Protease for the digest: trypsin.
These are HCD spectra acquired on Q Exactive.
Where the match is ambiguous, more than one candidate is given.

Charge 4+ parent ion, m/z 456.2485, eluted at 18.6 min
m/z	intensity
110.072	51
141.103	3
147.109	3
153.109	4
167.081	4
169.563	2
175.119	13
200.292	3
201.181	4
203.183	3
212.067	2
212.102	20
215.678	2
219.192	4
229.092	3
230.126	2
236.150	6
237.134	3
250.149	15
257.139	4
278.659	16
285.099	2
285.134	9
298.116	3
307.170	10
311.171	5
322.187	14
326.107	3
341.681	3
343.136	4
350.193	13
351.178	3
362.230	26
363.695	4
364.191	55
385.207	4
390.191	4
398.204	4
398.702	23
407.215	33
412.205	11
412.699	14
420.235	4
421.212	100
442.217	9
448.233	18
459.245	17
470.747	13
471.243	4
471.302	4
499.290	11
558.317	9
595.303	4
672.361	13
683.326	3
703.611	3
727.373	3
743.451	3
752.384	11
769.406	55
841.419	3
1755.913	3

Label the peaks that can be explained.
175.12 y1+ +R; 322.19 y2+ +F; 459.25 y3+ +H; 230.13 y3++; 558.32 y4+ +V; 672.36 y5+ +N; 769.41 y6+ +P; 385.21 y6++; 257.14 y6+++; 362.23 b1+ +[iTRAQ8plex]-G; 499.29 b2+ +H; 250.15 b2++; 278.66 b3++ +G; 307.17 b4++ +G; 727.37 b5+ +N; 364.19 b5++; 841.42 b6+ +N; 421.21 b6++; 470.75 b7++ +V; 442.22 y3-NH3+; 752.38 y6-NH3+; 412.21 b6-H2O++; 412.70 b6-NH3++; 471.30 a2+; 212.10 internal PN; 229.09 internal NN; 237.13 internal VH; 285.13 internal HF; 311.17 internal PNV; 343.14 internal GGNN; 351.18 internal NVH; 110.07 Imm-H

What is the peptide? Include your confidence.
[iTRAQ8plex]-GHGGNNVIPNVHFR
Estimated confidence: 0.99
Not ruled out: n/a

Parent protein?
60S ribosomal protein L13 (PCOR1329_LOCUS23270, A0ABN9RSD9, Prorocentrum cordatum), residues 29 to 42; the same sequence is also encoded elsewhere (other genes: 5).